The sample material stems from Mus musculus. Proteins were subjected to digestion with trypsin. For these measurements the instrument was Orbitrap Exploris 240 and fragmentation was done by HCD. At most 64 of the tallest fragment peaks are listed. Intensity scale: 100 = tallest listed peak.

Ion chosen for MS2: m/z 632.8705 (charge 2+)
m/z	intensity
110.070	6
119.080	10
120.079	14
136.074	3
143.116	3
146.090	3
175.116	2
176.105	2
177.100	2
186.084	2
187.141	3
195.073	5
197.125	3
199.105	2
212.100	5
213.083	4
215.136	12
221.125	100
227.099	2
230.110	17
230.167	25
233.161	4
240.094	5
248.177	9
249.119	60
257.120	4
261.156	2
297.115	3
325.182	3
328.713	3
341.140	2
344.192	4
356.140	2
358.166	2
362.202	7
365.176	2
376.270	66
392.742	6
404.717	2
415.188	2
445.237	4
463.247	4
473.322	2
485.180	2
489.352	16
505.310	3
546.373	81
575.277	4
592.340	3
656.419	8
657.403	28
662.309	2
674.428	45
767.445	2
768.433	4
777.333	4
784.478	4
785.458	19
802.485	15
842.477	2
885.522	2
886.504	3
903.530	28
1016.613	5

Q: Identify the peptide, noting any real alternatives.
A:
#1 TFITQQGIK[TMT6plex]	99%

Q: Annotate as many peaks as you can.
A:
221.13	a2
546.37	y3
376.27	y1
249.12	b2
674.43	y4
903.53	y6
657.40	y4-NH3
230.17	tag ion
785.46	y5-NH3
230.11	TQ internal
489.35	y2
802.49	y5
120.08	F immonium
215.14	IT internal
656.42	y4-H2O
362.20	b3
1016.61	y7
212.10	TQ-H2O internal
463.25	b4
445.24	b4-H2O
344.19	b3-H2O
233.16	FI-CO internal
257.12	QQ internal
187.14	IT-CO internal
886.50	y6-NH3
197.13	IT-H2O internal
261.16	FI internal
186.08	QG internal
358.17	TQQ internal
415.19	TQQG internal
885.52	y6-H2O

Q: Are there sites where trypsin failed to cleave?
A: Zero.